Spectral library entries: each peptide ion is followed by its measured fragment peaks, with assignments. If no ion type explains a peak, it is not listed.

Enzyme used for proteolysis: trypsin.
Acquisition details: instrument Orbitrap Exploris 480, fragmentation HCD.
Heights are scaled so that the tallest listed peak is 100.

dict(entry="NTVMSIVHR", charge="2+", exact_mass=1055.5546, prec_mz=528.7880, msms={104.054: (4, "imm. M"), 110.072: (6, "imm. H"), 173.130: (7, "int TV-CO"), 175.120: (15, "y1"), 183.113: (3, "int TV-H2O"), 188.104: (23, "a2"), 198.089: (15, "b2-H2O"), 201.125: (6, "int TV"), 216.099: (29, "b2"), 287.175: (5, "a3"), 295.155: (4, "y2-NH3"), 297.157: (16, "b3-H2O"), 298.144: (3, "b3-NH3"), 312.179: (7, "y2"), 315.169: (10, "b3"), 411.250: (13, "y3"), 421.241: (6, "y7^2"), 471.762: (4, "y8^2"), 519.780: (5, "parent-H2O^2"), 520.281: (5, "parent-NH3^2"), 524.334: (10, "y4"), 611.366: (52, "y5"), 725.385: (5, "y6-NH3"), 742.407: (100, "y6"), 841.475: (54, "y7")})
How sure: firm